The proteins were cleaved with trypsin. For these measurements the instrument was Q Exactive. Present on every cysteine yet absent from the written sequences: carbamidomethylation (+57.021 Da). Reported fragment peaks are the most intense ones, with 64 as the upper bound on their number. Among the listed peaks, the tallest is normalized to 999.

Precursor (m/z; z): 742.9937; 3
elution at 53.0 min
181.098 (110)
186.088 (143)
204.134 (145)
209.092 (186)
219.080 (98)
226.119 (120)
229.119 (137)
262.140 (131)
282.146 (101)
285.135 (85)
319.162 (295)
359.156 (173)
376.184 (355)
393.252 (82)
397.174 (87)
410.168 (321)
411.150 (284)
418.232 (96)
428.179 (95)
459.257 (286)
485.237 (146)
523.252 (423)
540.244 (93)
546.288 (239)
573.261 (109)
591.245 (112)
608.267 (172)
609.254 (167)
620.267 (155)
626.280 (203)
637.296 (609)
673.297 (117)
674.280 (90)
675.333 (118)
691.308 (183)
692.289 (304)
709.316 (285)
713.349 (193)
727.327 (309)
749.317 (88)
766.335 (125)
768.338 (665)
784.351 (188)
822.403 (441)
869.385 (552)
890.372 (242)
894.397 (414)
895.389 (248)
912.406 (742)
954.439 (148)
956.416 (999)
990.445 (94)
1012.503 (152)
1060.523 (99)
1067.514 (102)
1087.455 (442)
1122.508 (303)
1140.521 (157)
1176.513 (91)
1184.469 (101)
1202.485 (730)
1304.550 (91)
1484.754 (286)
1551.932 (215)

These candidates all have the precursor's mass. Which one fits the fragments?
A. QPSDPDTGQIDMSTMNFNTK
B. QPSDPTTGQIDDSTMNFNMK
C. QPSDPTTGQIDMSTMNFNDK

(C)
Matches (b and y ions) = 2 for A, 9 for B and 16 for C.

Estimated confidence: 99%
Interpreted peaks: internal GQ at 186.088, b(2)-17 at 209.092, internal MS at 219.080, b(2) at 226.119, internal ID at 229.119, y(2) at 262.140, y(3)-17 at 359.156, y(3) at 376.184, internal PSDP at 397.174, b(4)-18 at 410.168, b(4)-17 at 411.150, b(4) at 428.179, internal PTTGQ at 485.237, y(4) at 523.252, b(6)-18 at 608.267, b(6)-17 at 609.254, y(5)-17 at 620.267, b(6) at 626.280, y(5) at 637.296, b(7)-18 at 709.316, b(7) at 727.327, b(8)-18 at 766.335, y(6) at 768.338, b(8) at 784.351, y(7) at 869.385, b(9)-18 at 894.397, b(9)-17 at 895.389, b(9) at 912.406, y(8) at 956.416, y(9) at 1087.455, b(11)-18 at 1122.508, b(11) at 1140.521, y(10)-18 at 1184.469, y(10) at 1202.485